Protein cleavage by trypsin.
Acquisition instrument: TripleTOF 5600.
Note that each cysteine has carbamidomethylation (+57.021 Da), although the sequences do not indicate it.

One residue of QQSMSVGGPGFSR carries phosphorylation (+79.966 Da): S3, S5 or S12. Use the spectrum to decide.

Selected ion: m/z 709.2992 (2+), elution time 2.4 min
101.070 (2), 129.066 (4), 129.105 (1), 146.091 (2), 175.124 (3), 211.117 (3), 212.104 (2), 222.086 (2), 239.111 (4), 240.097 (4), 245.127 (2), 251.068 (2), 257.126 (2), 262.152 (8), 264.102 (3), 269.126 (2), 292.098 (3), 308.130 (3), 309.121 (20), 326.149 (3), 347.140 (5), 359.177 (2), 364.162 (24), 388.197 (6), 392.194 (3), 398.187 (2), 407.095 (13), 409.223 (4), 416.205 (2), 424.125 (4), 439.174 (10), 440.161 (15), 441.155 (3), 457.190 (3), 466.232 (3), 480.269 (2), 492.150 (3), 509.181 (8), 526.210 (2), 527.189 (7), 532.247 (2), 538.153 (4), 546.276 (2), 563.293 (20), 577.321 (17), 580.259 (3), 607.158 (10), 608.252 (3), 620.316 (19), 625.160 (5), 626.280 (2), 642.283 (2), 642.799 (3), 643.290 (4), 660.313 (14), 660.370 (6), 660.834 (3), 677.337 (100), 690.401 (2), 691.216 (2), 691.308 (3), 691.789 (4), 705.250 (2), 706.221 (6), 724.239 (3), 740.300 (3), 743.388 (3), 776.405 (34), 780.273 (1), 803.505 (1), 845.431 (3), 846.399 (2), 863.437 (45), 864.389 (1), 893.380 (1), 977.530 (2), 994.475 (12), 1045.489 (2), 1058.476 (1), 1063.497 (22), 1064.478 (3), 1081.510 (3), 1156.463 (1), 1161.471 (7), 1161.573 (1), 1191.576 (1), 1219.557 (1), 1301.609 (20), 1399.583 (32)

Assigned site S3: QQS[Phospho]MSVGGPGFSR. Localization to S3 is in line with b3 at 424.125, y9 at 863.437 and y10 at 994.475; localization to S5 is not. Ion(s) y7 at 677.337, y8 at 776.405 and y9 at 863.437: match for S3, no match for S12.

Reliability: 0.99
Fragment ions:
- 101.070: a1
- 212.104: int GGP
- 239.111: b2-H2O
- 240.097: b2-NH3
- 245.127: y2-NH3
- 257.126: b2
- 262.152: y2
- 269.126: int GGPG
- 326.149: b3-H3PO4
- 392.194: y3-NH3
- 407.095: b3-NH3
- 409.223: y3
- 424.125: b3
- 457.190: b4-H3PO4
- 532.247: y11-H3PO4^2
- 546.276: y5-NH3
- 563.293: y5
- 620.316: y6
- 625.160: b5-NH3
- 643.290: b6-H3PO4
- 660.313: p-H3PO4^2
- 677.337: y7
- 724.239: b6-NH3
- 776.405: y8
- 780.273: b7-H2O
- 845.431: y9-H2O
- 846.399: y9-NH3
- 863.437: y9
- 994.475: y10
- 1058.476: b11-H3PO4
- 1063.497: y11-H3PO4
- 1156.463: b11
- 1161.471: y11
- 1191.576: y12-H3PO4